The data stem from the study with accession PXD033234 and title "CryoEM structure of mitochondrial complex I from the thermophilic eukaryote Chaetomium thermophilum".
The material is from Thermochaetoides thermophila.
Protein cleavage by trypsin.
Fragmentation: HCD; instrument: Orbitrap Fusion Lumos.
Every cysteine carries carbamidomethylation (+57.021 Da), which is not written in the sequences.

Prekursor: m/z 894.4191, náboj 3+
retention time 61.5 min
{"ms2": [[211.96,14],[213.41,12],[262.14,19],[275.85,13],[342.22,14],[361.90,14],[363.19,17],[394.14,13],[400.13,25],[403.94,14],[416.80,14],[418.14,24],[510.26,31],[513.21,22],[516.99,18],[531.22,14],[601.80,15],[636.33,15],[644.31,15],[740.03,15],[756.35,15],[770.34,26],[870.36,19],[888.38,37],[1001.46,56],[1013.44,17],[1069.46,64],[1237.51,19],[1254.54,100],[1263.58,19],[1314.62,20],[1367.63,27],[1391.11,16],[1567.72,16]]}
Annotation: [(262.14, "y2 +DK"), (363.19, "y3 +T"), (510.26, "y4 +F"), (770.34, "y6 +EM"), (1069.46, "y9 +GNQ"), (1254.54, "y11 +GQ"), (1367.63, "y12 +I"), (418.14, "b3 +ECQ"), (531.22, "b4 +L"), (644.31, "b5 +L"), (888.38, "b7 +ED"), (1001.46, "b8 +L"), (1314.62, "b11 +IEA"), (1237.51, "y11-NH3"), (400.13, "b3-H2O"), (513.21, "b4-H2O"), (870.36, "b7-H2O")]
Hits:
  ECQLLEDLIEAIGQGNQEMFTDK 0.99
Precursor mass error: -0.2 ppm
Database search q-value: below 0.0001
From protein: Vesicular-fusion protein sec17-like protein (CTHT_0008760, G0S051)
Protein positions: 236-258
Organism: Chaetomium thermophilum